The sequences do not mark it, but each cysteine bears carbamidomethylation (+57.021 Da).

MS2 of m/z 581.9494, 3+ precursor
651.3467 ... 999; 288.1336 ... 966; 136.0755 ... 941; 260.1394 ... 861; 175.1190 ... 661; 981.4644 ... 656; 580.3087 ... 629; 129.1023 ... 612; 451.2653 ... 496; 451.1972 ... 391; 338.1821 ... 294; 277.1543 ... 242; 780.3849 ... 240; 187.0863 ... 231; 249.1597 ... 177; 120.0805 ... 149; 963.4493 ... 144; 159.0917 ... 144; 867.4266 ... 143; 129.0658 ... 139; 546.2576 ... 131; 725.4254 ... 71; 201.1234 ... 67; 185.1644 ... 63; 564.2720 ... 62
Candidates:
1. TWYLAQGGSEAELYR (99%)
Modified residues: none
Formula: C79H114N20O25
Error: -0.0 ppm
Intensity explained: 85%
Stretches of unproven order: T1-W2, L4-Q6
What each peak is:
m/z 651.3467: y5
m/z 288.1336: b2
m/z 136.0755: imm(Y)
m/z 260.1394: a2
m/z 175.1190: y1
m/z 981.4644: y9
m/z 580.3087: y4
m/z 451.2653: y3
m/z 451.1972: b3
m/z 338.1821: y2
m/z 277.1543: internal-YL
m/z 780.3849: y6
m/z 249.1597: internal-YL-CO
m/z 963.4493: y9-H2O
m/z 159.0917: imm(W)
m/z 867.4266: y7
m/z 546.2576: y10-H2O²⁺

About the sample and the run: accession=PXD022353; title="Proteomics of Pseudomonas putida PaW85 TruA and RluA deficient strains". Origin (species): Pseudomonas putida KT2440. Experimental condition: strain: PaW85 (KT2440 isogenic); material: whole cells; genotype: truA deletion; medium: M9 glucose + casamino acids; time: mid-log phase. Digested with trypsin. Measurements were performed with LTQ Orbitrap XL as the instrument.